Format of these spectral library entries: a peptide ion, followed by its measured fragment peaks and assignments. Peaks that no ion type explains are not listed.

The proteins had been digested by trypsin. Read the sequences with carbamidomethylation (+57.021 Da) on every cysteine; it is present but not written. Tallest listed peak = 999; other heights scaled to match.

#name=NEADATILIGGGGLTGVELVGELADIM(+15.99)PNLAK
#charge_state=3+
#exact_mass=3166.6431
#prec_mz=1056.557
m/z | rel_int | Annotation
218.1503 | 150 | y2+
226.0827 | 75 | b2-H2O+
227.1759 | 80 | internal IL
228.1345 | 99 | internal NL
229.1182 | 103 | internal VE
240.1340 | 104 | internal TGV-H2O
243.1343 | 126 | internal EL
244.0923 | 181 | b2+
258.1452 | 80 | internal TGV
286.1382 | 79 | internal GVE
300.1548 | 157 | internal GEL
315.1321 | 140 | b3+
325.1870 | 220 | internal PNL
396.2242 | 138 | internal PNLA
430.1578 | 112 | b4+
542.3311 | 999 | y5+
584.2262 | 209 | b6-H2O+
602.2448 | 92 | b6+
689.3637 | 260 | y6+
697.3143 | 315 | b7-H2O+
715.3326 | 137 | b7+
802.4479 | 158 | y7+
810.4028 | 156 | b8-H2O+
811.3866 | 185 | b8-NH3+
828.4086 | 223 | b8+
853.4753 | 261 | y8-CH4SO+
917.4820 | 298 | y8+
923.4844 | 72 | b9-H2O+
924.5109 | 359 | y9-CH4SO+
941.4839 | 85 | b9+
988.5135 | 464 | y9+
998.5043 | 71 | b10+
1101.5880 | 166 | y10+
1287.6573 | 394 | y12+
1386.7201 | 65 | y13+
P(correct): 0.99